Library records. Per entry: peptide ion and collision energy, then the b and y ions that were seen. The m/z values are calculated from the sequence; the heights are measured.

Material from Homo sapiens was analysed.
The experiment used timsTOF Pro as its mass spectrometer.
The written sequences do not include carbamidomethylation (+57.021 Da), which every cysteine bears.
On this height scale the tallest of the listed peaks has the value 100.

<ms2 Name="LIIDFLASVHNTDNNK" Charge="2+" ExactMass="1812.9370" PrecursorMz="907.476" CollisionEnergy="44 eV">
<mz>490.226 591.273 705.316 715.439 842.375 941.444 972.576 1028.476 1099.513</mz>
<intensity>70.6 63.9 100.0 49.6 84.0 58.0 16.0 45.4 58.0</intensity>
<label>"y4" "y5" "y6" "b6" "y7" "y8" "b9" "y9" "y10"</label>
</ms2>

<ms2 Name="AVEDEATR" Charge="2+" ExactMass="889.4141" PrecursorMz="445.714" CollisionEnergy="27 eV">
<mz>276.167 476.246 591.273 720.316 819.384</mz>
<intensity>63.8 30.6 42.7 100.0 38.4</intensity>
<label>"y2" "y4" "y5" "y6" "y7"</label>
</ms2>

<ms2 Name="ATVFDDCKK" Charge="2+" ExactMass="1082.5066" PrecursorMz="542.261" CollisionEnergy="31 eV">
<mz>435.238 550.265 665.292 812.361 911.429</mz>
<intensity>38.1 29.4 56.3 100.0 29.4</intensity>
<label>"y3" "y4" "y5" "y6" "y7"</label>
</ms2>

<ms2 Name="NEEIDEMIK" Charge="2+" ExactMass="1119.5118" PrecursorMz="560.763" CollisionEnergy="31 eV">
<mz>260.197 373.135 391.237 520.280 601.246 635.307 730.289 748.391 877.434 1006.476</mz>
<intensity>26.0 61.3 41.6 74.0 24.9 71.7 24.5 100.0 35.3 47.6</intensity>
<label>"y2" "b3" "y3" "y4" "b5" "y5" "b6" "y6" "y7" "y8"</label>
</ms2>

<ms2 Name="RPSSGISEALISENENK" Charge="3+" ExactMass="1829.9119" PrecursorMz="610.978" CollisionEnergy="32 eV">
<mz>485.247 499.767 504.241 598.331 633.284 685.363 702.354 720.316 785.889 814.405 833.400 885.442 946.484 998.527 1017.521 1111.611</mz>
<intensity>24.7 49.0 16.3 57.9 49.5 73.1 67.9 63.7 35.3 44.7 100.0 57.9 27.9 28.4 16.3 14.2</intensity>
<label>"b5" "b10^2" "y4" "b6" "y5" "b7" "y13^2" "y6" "b15^2" "b8" "y7" "b9" "y8" "b10" "y9" "b11"</label>
</ms2>

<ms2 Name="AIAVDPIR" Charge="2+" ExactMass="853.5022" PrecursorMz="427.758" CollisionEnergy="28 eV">
<mz>288.203 355.234 385.256 500.283 567.314 599.351 670.388</mz>
<intensity>21.6 22.6 41.4 19.5 15.7 21.5 100.0</intensity>
<label>"y2" "b4" "y3" "y4" "b6" "y5" "y6"</label>
</ms2>

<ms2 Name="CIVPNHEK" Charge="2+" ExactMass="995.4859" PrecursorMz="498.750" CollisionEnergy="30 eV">
<mz>274.122 276.155 373.190 413.214 527.257 624.310 723.378 836.462</mz>
<intensity>16.3 21.2 7.1 12.5 27.1 71.5 100.0 6.8</intensity>
<label>"b2" "y2" "b3" "y3" "y4" "y5" "y6" "y7"</label>
</ms2>

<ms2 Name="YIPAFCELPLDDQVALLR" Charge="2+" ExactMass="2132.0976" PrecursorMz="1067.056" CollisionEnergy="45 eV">
<mz>288.203 445.245 592.313 699.451 814.478 881.386 929.505 994.470 1139.642 1204.607 1252.726 1541.799</mz>
<intensity>100.0 29.5 80.3 46.2 47.0 49.2 53.0 38.6 65.1 49.2 50.0 34.8</intensity>
<label>"y2" "b4" "b5" "y6" "y7" "b7" "y8" "b8" "y10" "b10" "y11" "y13"</label>
</ms2>

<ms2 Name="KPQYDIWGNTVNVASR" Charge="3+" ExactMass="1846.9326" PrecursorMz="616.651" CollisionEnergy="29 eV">
<mz>323.188 546.299 602.293 632.304 645.368 745.388 746.416 917.480 988.489</mz>
<intensity>100.0 64.6 70.7 28.7 40.0 35.3 89.4 53.3 92.7</intensity>
<label>"y6^2" "y5" "b10^2" "b5" "y6" "b6" "y7" "y9" "b8"</label>
</ms2>

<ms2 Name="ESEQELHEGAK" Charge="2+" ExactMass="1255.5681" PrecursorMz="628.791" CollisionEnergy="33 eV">
<mz>404.214 474.183 541.273 654.357 783.400 911.458 1040.501</mz>
<intensity>100.0 86.0 83.0 48.0 80.0 43.0 62.0</intensity>
<label>"y4" "b4" "y5" "y6" "y7" "y8" "y9"</label>
</ms2>

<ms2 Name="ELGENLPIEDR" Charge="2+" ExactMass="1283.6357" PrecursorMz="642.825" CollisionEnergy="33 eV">
<mz>290.146 419.188 429.198 532.273 543.241 629.325 656.325 742.409 753.378 856.452 985.495 1042.516</mz>
<intensity>79.1 35.5 29.7 34.3 42.4 100.0 22.1 60.4 40.7 68.0 23.8 38.4</intensity>
<label>"y2" "y3" "b4" "y4" "b5" "y5" "b6" "y6" "b7" "y7" "y8" "y9"</label>
</ms2>